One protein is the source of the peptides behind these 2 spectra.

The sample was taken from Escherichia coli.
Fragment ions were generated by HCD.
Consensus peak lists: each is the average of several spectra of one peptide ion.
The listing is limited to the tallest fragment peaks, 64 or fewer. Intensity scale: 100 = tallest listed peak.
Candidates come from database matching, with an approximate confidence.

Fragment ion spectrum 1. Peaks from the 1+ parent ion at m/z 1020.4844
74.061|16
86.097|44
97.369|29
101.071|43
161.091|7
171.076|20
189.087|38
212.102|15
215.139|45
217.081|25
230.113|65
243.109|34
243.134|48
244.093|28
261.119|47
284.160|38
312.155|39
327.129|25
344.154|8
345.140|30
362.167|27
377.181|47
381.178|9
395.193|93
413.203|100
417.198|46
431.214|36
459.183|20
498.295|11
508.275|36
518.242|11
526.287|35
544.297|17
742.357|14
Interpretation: ELSTLDTQN
Assignment confidence: 0.99
Peak assignments:
74.061|16 immonium T
86.097|44 immonium L/I
97.369|29 none
101.071|43 immonium Q
161.091|7 none
171.076|20 none
189.087|38 none
212.102|15 none
215.139|45 a2
217.081|25 none
230.113|65 none
243.109|34 y2-H2O
243.134|48 b2
244.093|28 none
261.119|47 y2
284.160|38 none
312.155|39 none
327.129|25 int(DTQ-H2O)
344.154|8 y3-H2O
345.140|30 int(DTQ)
362.167|27 y3
377.181|47 none
381.178|9 none
395.193|93 none
413.203|100 b4-H2O
417.198|46 int(STLD)
431.214|36 b4
459.183|20 y4-H2O
498.295|11 none
508.275|36 none
518.242|11 none
526.287|35 b5-H2O
544.297|17 b5
742.357|14 b7-H2O

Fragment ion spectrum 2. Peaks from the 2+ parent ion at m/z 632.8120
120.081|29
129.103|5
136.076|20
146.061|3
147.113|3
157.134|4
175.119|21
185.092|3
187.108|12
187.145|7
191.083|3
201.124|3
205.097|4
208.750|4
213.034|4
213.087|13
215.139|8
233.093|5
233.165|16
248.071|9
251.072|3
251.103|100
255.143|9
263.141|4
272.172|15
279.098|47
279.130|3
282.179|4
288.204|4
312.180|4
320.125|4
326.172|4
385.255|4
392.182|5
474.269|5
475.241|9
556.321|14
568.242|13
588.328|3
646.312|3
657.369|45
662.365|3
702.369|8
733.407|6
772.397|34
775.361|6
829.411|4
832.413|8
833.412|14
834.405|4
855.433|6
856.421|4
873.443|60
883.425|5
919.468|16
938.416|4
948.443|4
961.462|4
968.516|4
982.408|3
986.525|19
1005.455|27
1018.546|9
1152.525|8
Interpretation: DYLTDTGNLPR
Assignment confidence: 0.99
Peak assignments:
120.081|29 none
129.103|5 none
136.076|20 immonium Y
146.061|3 none
147.113|3 none
157.134|4 none
175.119|21 y1
185.092|3 none
187.108|12 none
187.145|7 int(LT-CO)
191.083|3 none
201.124|3 none
205.097|4 none
208.750|4 none
213.034|4 none
213.087|13 none
215.139|8 int(LT)
233.093|5 none
233.165|16 none
248.071|9 none
251.072|3 none
251.103|100 a2
255.143|9 y2-NH3
263.141|4 none
272.172|15 y2
279.098|47 b2
279.130|3 none
282.179|4 none
288.204|4 none
312.180|4 none
320.125|4 none
326.172|4 none
385.255|4 y3
392.182|5 b3
474.269|5 none
475.241|9 none
556.321|14 y5
568.242|13 none
588.328|3 none
646.312|3 none
657.369|45 y6
662.365|3 none
702.369|8 none
733.407|6 none
772.397|34 y7
775.361|6 none
829.411|4 none
832.413|8 none
833.412|14 none
834.405|4 none
855.433|6 y8-H2O
856.421|4 y8-NH3
873.443|60 y8
883.425|5 none
919.468|16 none
938.416|4 none
948.443|4 none
961.462|4 none
968.516|4 y9-H2O
982.408|3 none
986.525|19 y9
1005.455|27 none
1018.546|9 none
1152.525|8 none

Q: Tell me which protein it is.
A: Bacterial non-heme ferritin (ftnA, P0A998).

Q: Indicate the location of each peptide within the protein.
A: DYLTDTGNLPR (59-69), ELSTLDTQN (157-165).

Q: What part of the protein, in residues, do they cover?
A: Covered: 20 of 165 residues = 12%.